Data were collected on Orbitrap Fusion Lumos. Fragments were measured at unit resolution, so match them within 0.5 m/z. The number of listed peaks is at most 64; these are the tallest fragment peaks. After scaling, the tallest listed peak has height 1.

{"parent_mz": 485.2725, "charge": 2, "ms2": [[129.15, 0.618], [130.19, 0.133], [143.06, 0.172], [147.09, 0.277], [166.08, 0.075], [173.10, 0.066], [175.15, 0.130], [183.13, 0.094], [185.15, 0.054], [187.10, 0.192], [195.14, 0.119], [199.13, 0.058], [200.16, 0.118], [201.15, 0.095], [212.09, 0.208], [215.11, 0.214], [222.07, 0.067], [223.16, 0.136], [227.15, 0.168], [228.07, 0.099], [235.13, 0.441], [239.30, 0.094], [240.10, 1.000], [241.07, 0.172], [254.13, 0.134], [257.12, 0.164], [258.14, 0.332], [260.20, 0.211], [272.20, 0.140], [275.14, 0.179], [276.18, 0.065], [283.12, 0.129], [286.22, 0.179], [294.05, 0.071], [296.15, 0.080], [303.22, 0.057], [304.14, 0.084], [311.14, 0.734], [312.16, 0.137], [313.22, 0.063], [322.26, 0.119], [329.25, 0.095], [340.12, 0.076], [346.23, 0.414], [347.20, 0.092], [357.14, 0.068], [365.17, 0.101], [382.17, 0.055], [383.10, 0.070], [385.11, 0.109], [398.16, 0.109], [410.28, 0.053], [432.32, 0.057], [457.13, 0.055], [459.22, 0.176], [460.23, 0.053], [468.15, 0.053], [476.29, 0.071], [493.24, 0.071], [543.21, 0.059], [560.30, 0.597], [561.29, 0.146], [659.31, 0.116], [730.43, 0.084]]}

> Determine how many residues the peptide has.
It has 9 residues.

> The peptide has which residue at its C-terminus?
Lysine, written K.

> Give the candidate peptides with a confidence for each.
1) [Dehydrated]-EQAVTLAQK (0.99)

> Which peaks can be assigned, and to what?
240.10 b2
311.14 b3
129.15 y1-H2O
560.30 y5
346.23 y3
258.14 y2-NH3
147.09 y1
212.09 a2
275.14 y2
459.22 y4
257.12 y2-H2O
561.29 y5+i
283.12 a3
659.31 y6
730.43 y7
294.05 b3-NH3
476.29 precursor-H2O²⁺
493.24 b5-H2O
222.07 b2-H2O
543.21 y5-NH3
382.17 a4
410.28 b4
460.23 y4+i

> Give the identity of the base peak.
m/z 240.10 is identified as b2, representing the first 2 residues (EQ), charge 1+.